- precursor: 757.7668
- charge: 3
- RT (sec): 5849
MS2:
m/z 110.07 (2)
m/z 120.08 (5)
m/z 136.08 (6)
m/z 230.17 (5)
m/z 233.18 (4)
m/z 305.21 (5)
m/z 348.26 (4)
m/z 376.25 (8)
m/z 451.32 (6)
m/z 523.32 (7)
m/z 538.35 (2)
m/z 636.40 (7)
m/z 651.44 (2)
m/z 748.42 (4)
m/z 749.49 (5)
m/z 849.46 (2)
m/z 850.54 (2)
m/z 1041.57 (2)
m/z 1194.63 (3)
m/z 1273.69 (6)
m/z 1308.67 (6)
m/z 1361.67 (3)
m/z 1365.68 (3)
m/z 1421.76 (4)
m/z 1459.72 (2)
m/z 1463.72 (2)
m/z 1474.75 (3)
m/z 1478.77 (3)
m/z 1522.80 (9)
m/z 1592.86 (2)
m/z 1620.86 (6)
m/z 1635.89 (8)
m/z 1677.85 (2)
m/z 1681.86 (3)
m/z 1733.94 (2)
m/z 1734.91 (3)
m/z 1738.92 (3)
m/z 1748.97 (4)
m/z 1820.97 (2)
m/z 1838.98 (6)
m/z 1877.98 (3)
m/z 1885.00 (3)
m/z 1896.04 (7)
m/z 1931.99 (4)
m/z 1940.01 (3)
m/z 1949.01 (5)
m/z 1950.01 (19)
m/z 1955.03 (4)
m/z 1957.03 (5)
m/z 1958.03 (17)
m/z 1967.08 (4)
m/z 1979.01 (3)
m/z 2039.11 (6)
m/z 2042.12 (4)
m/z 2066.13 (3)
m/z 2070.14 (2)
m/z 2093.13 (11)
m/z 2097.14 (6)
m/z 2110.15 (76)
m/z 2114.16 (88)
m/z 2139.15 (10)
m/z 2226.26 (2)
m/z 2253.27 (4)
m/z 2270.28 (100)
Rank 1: [+304.2071]-AFIITINSFGTELSK[+304.2071] + a sodium ion in place of a proton (+21.982 Da) (site open) (fairly confident, 90%)
From protein: ATPase H+ transporting V0 subunit D1 (Atp6v0d1, F7FFW7)
Taxon: Rattus norvegicus
Ions assigned: 1522.80 y11; 1635.89 y12; 376.25 b1; 1896.04 y14; 636.40 b3; 523.32 b2; 451.32 y1; 1308.67 y9; 1620.86 b12; 120.08 imm. F; 305.21 cleaved tag; 749.49 b4; 1748.97 y13; 348.26 a1; 1421.76 y10; 1194.63 y8; 538.35 y2; 651.44 y3; 1592.86 a12; 850.54 b5; 1820.97 b14; 1733.94 b13

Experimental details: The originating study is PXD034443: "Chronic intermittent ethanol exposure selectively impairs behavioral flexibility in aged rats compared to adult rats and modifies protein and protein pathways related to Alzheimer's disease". Species of origin: Rattus norvegicus. Recorded for this sample: material: hippocampus; time: aged (70 weeks old at start); tmt mix: ethanol gavage and water gavage rats; fraction: 23. Digestion protease: trypsin. The instrument used was Q Exactive HF.